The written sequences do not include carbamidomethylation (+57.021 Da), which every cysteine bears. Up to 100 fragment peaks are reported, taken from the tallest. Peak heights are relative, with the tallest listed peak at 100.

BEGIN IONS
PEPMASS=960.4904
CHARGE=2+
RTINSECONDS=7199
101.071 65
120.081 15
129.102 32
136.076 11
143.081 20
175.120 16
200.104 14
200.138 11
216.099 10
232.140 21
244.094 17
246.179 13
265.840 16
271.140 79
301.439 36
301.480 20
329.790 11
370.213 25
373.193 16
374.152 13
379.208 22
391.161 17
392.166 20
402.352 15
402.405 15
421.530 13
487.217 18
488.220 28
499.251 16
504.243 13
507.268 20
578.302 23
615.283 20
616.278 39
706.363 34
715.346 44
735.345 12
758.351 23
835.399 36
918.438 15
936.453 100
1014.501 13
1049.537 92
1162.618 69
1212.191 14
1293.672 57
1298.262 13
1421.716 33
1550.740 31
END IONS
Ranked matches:
1. AAQVEQMLLTEQAQFGR, probability 0.90
Mods: none
Elemental formula: C82H134N24O27S
Calculated mass: 1918.9571 Da
Precursor error: +4.8 ppm
Matched intensity: 66%
Cleavages seen: 15 of 16
Order not shown by the fragments: none
Annotated peaks:
| m/z | ion |
|---|---|
| 101.071 | immonium Q |
| 120.081 | immonium F |
| 143.081 | b2 |
| 175.120 | y1 |
| 200.104 | int. AQ |
| 232.140 | y2 |
| 271.140 | b3 |
| 370.213 | b4 |
| 373.193 | int. QML |
| 379.208 | y3 |
| 488.220 | int. VEQM |
| 499.251 | b5 |
| 507.268 | y4 |
| 578.302 | y5 |
| 706.363 | y6 |
| 758.351 | b7 |
| 835.399 | y7 |
| 918.438 | y8-H2O |
| 936.453 | y8 |
| 1049.537 | y9 |
| 1162.618 | y10 |
| 1293.672 | y11 |
| 1421.716 | y12 |
| 1550.740 | y13 |

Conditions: The sample was prepared from Sus scrofa domesticus. enzyme=trypsin. The peptide ions were fragmented by HCD; the mass spectrometer was Q Exactive HF.